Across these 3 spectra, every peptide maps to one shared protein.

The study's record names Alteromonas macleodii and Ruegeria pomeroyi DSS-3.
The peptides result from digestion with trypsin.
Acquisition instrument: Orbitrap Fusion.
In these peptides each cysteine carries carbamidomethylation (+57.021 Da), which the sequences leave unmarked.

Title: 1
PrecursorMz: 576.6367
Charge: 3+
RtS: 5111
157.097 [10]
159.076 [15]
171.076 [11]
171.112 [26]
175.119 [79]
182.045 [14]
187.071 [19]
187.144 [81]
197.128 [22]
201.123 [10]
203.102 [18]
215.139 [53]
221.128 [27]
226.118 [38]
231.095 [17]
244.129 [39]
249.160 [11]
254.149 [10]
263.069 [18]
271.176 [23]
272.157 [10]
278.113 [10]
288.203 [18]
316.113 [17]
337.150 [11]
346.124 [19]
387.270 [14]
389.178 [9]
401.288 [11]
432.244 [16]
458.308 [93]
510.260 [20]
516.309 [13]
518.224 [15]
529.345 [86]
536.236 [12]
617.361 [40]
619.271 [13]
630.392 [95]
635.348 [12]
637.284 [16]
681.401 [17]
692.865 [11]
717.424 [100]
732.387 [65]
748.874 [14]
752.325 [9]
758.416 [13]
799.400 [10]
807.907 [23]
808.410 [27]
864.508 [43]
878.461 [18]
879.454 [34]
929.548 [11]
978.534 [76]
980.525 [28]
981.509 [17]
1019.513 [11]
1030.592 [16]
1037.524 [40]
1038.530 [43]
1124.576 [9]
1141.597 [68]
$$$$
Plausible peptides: {"ITEDKYNFSTAGIIR": "near certain"}
Labelled peaks: 175.119 = y1 | 187.144 = a2 | 197.128 = b2-H2O | 203.102 = int. TE-CO | 215.139 = b2 | 231.095 = int. TE | 244.129 = int. DK | 271.176 = y2-NH3 | 278.113 = int. YN | 288.203 = y2 | 346.124 = int. TED | 401.288 = y3 | 458.308 = y4 | 529.345 = y5 | 536.236 = int. EDKY | 630.392 = y6 | 635.348 = y11^2 | 692.865 = y12^2 | 717.424 = y7 | 748.874 = y13-NH3^2 | 799.400 = y14-NH3^2 | 807.907 = y14^2 | 808.410 = y14^2 13C | 978.534 = y9 | 1124.576 = y10-NH3 | 1141.597 = y10
Probably co-isolated: IGTFDTELVR, charge 2, m/z 575.81; its peaks: 171.112 = b2 | 387.270 = y3 | 617.361 = y5 | 732.387 = y6 | 879.454 = y7 | 1037.524 = y9

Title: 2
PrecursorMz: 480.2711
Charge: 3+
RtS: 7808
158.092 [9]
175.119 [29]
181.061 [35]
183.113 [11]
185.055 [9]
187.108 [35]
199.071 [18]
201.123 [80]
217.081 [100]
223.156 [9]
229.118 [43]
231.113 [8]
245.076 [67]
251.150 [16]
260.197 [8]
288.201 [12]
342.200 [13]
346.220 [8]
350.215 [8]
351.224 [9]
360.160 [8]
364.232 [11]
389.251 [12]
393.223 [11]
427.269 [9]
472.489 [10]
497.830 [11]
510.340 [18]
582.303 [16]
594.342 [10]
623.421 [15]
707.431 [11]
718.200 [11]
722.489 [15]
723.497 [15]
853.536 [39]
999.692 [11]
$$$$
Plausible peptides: {"DEIDLMVLHILK": "near certain"}
Labelled peaks: 217.081 = a2 | 245.076 = b2 | 260.197 = y2 | 342.200 = int. IDL | 350.215 = int. VLH | 360.160 = int. DLM | 364.232 = int. LHI | 427.269 = y7^2 | 510.340 = y4 | 623.421 = y5 | 722.489 = y6 | 853.536 = y7

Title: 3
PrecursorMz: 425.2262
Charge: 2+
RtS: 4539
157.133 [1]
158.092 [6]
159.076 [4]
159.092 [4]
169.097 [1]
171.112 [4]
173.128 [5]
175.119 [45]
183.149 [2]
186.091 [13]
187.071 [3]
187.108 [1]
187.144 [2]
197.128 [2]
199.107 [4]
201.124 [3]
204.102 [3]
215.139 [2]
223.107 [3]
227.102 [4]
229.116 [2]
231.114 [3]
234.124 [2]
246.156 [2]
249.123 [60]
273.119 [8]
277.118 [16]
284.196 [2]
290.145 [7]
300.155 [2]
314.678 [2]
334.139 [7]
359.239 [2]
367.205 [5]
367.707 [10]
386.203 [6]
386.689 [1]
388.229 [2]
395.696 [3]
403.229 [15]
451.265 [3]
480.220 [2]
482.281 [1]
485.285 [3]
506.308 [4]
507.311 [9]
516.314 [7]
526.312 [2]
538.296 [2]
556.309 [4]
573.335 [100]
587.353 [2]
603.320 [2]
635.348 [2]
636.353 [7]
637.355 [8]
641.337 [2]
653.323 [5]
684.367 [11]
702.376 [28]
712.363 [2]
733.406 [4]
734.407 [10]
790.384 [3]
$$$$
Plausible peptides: {"FEGLLDR": "near certain"}
Labelled peaks: 158.092 = y1-NH3 | 171.112 = int. GL | 175.119 = y1 | 201.124 = int. LD-CO | 229.116 = int. LD | 249.123 = a2 | 273.119 = y2-NH3 | 277.118 = b2 | 284.196 = int. GLL | 290.145 = y2 | 334.139 = b3 | 386.203 = y3-NH3 | 403.229 = y3 | 516.314 = y4 | 556.309 = y5-NH3 | 573.335 = y5 | 684.367 = y6-H2O | 702.376 = y6
Probably co-isolated: GEIWHSDLYR, charge 3, m/z 425.87; its peaks: 187.071 = b2 | 300.155 = b3 | 451.265 = y3 | 653.323 = y5 | 790.384 = y6

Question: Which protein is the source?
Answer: Uncharacterized protein (SPO1221, Q5LU37, Ruegeria pomeroyi).

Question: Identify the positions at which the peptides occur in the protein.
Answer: FEGLLDR (27-33), ITEDKYNFSTAGIIR (403-417), DEIDLMVLHILK (445-456).

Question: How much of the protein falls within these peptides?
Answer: They cover 34 of 660 residues (5%).